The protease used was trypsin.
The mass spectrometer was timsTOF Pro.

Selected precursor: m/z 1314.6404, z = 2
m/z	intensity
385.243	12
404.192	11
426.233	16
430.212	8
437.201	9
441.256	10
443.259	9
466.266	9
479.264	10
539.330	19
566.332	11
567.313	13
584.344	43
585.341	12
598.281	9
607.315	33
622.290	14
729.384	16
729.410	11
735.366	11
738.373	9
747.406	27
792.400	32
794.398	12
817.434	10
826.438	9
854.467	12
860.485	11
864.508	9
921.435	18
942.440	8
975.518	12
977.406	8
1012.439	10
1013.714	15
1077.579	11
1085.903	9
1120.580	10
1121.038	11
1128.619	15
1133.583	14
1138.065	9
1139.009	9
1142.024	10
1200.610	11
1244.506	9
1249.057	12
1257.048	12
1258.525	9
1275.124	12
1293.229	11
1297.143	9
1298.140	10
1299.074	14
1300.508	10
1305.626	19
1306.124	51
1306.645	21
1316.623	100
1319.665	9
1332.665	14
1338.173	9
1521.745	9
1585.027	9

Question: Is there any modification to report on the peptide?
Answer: Yes - propionamide on C12.

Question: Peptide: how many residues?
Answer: Number of residues: 23.

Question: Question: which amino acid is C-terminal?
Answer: K, lysine.

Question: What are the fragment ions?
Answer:
- 404.192: int(QQF)
- 479.264: y4
- 566.332: b6-H2O
- 567.313: b6-NH3
- 584.344: b6
- 607.315: y5
- 729.384: b7-H2O
- 735.366: y6
- 747.406: b7
- 792.400: y7
- 860.485: b8
- 921.435: y8
- 975.518: b9
- 1133.583: b11
- 1305.626: precursor-H2O^2+
- 1306.124: precursor-NH3^2+
- 1521.745: b14

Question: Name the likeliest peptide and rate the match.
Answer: TQLGAIYIDASC(+71.04)LTWEGQQFQGK [near certain, 99%]